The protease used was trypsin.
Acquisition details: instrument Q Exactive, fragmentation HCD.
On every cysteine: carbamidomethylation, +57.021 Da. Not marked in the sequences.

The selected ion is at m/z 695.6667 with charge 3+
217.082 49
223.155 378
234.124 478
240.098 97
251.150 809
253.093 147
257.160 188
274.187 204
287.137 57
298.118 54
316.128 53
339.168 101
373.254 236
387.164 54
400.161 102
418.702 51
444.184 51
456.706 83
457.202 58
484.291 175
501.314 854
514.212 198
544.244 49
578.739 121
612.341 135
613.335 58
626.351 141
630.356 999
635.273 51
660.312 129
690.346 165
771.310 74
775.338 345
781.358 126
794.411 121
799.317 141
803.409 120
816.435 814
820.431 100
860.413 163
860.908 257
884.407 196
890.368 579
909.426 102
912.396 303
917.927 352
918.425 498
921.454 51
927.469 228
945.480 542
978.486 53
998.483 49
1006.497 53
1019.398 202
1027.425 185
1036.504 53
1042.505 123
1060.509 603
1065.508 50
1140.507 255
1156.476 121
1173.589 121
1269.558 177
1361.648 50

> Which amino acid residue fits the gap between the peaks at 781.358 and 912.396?
Gap of 131.038 observed, consistent with residue mass 131.040 for methionine (M).

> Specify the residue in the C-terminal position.
Arginine, symbol R.

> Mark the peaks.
{"y2 +VR": 274.19, "y3 +V": 373.25, "y4 +Q": 501.31, "y5 +E": 630.36, "y6 +W": 816.44, "y7 +E": 945.48, "y8 +D": 1060.51, "y9 +L": 1173.59, "y11 +GM": 1361.65, "y14(2+) +DRS": 860.41, "y15(2+) +D": 917.93, "b2 +LH": 251.15, "b7": 781.36, "b8 +M": 912.40, "b8(2+)": 456.71, "b10 +LD": 1140.51, "b11 +E": 1269.56, "b11(2+)": 635.27, "y2-17": 257.16, "y4-17": 484.29, "y5-18": 612.34, "y5-17": 613.34, "y7-18": 927.47, "y8-18": 1042.51, "a2": 223.16, "a8": 884.41, "internal HD": 253.09, "internal EW-18": 298.12, "internal EW": 316.13, "internal DDR": 387.16, "internal WEQ": 444.18, "y14(2+) isotope": 860.91, "y15(2+) isotope": 918.43}

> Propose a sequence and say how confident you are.
LHDDRSGMLDEWEQVVR
Assignment confidence: very high

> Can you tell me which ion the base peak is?
mz=630.356; ion=y5; description=the last 5 residues (EQVVR), charge 1+

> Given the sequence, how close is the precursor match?
Computed m/z 695.6655, giving +1.8 ppm error.

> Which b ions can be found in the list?
b2, b7, b8, b10 and b11.

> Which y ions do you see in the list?
y2, y3, y4, y5, y6, y7, y8, y9, y11, y14 and y15.